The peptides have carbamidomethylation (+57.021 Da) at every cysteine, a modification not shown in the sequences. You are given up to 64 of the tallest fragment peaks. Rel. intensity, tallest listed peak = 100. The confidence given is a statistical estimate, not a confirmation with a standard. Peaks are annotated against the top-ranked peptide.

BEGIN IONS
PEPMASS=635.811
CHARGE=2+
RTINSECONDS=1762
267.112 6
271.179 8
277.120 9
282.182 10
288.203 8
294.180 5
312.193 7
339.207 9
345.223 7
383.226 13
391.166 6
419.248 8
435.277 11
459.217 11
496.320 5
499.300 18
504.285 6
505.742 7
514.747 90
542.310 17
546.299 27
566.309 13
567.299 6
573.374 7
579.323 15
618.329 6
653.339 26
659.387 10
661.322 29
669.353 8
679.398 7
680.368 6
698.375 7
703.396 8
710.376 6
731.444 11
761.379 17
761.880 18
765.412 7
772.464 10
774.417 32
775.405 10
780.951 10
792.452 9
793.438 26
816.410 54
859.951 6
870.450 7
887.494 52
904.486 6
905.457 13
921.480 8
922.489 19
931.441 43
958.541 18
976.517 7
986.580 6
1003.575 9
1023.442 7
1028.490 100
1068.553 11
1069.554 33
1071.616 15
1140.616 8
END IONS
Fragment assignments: 288.203 [y2]; 419.248 [y3]; 566.309 [y4]; 653.339 [y5]; 816.410 [y6]; 931.441 [y7]; 1028.490 [y8]; 514.747 [y8++]; 271.179 [y2-NH3]; 505.742 [y8-H2O++]; 312.193 [a3]
Candidate: LEPDYSFMLR
Assignment confidence: firm, 99%
PTMs: none | Theoretical neutral mass: 1269.6064 Da | Matched intensity: 36% | Bonds covered: 7 of 9 | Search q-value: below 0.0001 | Protein: Sulfite reductase [NADPH] hemoprotein beta-component (cysI, Q1D9W9) | Location: 67-76 | Residues whose order the peaks leave open: L1-E2, L9-R10
Likely interfering peptide: TPLALIDAAASAR, 2+, precursor 635.36. Ions: 546.299 [y6]; 774.417 [y8]; 887.494 [y9]; 1071.616 [y11]

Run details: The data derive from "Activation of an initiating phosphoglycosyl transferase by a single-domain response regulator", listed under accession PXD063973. The analysed material came from Myxococcus xanthus DK 1622. Sample details: strain: DK1622 background; material: cells. Proteins were subjected to digestion with trypsin. Fragmentation by HCD; spectra measured on Orbitrap Exploris 480.